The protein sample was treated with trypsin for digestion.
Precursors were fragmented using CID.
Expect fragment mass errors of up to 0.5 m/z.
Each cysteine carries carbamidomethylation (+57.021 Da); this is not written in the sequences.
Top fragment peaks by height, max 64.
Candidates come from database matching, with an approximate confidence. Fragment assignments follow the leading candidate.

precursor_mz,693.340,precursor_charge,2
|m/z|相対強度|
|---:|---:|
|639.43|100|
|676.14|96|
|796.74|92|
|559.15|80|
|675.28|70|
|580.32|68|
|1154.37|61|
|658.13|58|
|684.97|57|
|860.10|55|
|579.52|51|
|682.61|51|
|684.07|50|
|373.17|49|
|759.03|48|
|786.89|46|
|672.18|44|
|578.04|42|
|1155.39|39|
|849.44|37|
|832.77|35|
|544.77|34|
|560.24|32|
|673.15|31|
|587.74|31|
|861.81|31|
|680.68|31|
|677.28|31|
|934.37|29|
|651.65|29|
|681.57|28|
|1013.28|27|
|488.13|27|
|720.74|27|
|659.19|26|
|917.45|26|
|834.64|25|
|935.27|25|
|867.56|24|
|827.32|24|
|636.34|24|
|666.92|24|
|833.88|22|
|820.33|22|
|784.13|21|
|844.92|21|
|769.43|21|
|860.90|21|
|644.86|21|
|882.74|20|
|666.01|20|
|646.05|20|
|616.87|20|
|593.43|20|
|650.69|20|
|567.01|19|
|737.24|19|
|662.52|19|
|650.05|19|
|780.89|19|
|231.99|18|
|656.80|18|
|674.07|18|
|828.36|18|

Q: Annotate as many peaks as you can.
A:
b2: 231.99
y3: 373.17
y4: 559.15
y4 13C: 560.24
b5: 567.01
y5: 672.18
parent-H2O 2+: 684.07
parent-NH3 2+: 684.97
b7: 827.32
y7: 934.37
b8: 1013.28
y9: 1154.37
y9 13C: 1155.39

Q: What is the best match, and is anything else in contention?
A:
#1 ACGYDFLWVVR [98%]

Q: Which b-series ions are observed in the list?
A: b2, b5, b7 and b8.